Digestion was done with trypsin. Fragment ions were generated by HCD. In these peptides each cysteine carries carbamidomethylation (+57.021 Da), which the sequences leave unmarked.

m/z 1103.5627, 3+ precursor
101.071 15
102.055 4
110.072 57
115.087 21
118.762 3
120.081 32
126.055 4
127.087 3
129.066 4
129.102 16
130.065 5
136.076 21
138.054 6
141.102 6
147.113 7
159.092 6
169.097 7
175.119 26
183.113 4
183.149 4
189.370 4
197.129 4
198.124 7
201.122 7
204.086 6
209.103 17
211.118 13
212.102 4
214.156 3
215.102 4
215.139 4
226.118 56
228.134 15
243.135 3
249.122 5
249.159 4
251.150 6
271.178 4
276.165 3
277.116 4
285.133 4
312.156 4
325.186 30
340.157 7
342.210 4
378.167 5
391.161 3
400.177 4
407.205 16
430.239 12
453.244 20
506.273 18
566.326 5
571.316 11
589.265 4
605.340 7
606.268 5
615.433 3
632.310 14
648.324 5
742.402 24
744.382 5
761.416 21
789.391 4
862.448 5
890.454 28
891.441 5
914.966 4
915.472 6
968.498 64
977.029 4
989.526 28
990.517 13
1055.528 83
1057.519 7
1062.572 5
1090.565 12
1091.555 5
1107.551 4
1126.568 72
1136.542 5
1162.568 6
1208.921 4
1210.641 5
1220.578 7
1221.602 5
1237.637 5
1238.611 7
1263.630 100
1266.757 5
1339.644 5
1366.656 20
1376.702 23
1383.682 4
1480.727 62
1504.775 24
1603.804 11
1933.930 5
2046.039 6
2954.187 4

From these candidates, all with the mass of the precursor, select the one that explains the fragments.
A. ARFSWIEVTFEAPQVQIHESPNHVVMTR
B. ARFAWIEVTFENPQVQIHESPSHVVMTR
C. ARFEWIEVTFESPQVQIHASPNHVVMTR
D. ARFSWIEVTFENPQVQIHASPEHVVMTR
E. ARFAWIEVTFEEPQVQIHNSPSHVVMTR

Answer: D
b and y ions matched in the spectrum: 13 for A, 6 for B, 6 for C, 24 for D and 8 for E.

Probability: 0.99
Peak identities: 101.071 [imm. Q]; 102.055 [imm. E]; 110.072 [imm. H]; 120.081 [imm. F]; 159.092 [imm. W]; 175.119 [y1]; 183.113 [internal-VT-H2O]; 198.124 [internal-PQ-CO]; 201.122 [internal-VT]; 209.103 [internal-HA]; 211.118 [b2-NH3]; 212.102 [internal-NP]; 215.139 [internal-IE-CO]; 226.118 [internal-PQ]; 228.134 [internal-QV]; 243.135 [internal-IE]; 249.122 [internal-TF]; 251.150 [internal-IH]; 276.165 [y2]; 277.116 [internal-FE]; 325.186 [internal-PQV]; 378.167 [internal-TFE]; 391.161 [internal-FEN]; 407.205 [y3]; 453.244 [internal-PQVQ]; 506.273 [y4]; 566.326 [internal-PQVQI]; 605.340 [y5]; 632.310 [y11++]; 648.324 [b5]; 742.402 [y6]; 744.382 [b6-NH3]; 761.416 [b6]; 789.391 [b13++]; 890.454 [b7]; 914.966 [y16++]; 915.472 [y16++ M+1]; 968.498 [y8]; 989.526 [b8]; 1055.528 [y9]; 1062.572 [a9]; 1090.565 [b9]; 1126.568 [y10]; 1162.568 [b20-NH3++]; 1237.637 [b10]; 1263.630 [y11]; 1366.656 [b11]; 1376.702 [y12]; 1480.727 [b12]; 1504.775 [y13]; 2046.039 [b17]